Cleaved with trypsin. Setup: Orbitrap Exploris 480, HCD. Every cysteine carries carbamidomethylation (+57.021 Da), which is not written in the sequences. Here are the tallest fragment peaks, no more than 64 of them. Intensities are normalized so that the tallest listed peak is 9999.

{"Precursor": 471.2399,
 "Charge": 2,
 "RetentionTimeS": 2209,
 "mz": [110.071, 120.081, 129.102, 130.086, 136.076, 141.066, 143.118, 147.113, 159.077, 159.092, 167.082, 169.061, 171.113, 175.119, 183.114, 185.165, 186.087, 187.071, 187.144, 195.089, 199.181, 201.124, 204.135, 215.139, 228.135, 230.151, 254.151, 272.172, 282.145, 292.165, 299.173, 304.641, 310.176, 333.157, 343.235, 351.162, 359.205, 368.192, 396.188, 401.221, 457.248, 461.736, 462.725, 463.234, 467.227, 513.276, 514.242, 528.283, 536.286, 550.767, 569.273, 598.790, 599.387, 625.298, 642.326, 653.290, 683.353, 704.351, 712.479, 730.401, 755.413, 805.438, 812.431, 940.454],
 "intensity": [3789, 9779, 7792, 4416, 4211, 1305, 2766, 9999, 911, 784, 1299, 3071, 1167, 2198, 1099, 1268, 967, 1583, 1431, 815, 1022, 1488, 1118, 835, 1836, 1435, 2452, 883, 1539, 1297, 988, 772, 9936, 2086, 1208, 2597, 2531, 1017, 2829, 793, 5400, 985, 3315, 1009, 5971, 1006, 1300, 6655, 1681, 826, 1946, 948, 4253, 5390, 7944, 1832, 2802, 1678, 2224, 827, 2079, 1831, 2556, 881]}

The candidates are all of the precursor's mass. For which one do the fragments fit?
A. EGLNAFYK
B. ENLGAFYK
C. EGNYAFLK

EGLNAFYK, labeled A.

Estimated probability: 99%
Peak assignments:
120.081 → immonium F
129.102 → y(1)-H2O
130.086 → y(1)-NH3
136.076 → immonium Y
143.118 → int GL-CO
147.113 → y(1)
159.077 → a(2)
169.061 → b(2)-H2O
171.113 → int GL
186.087 → int NA
187.071 → b(2)
228.135 → int LN
282.145 → b(3)-H2O
292.165 → y(2)-H2O
299.173 → int LNA
310.176 → y(2)
333.157 → int NAF
396.188 → b(4)-H2O
457.248 → y(3)
462.725 → precursor-NH3 2+
467.227 → b(5)-H2O
528.283 → y(4)
625.298 → y(5)-NH3
642.326 → y(5)
755.413 → y(6)
812.431 → y(7)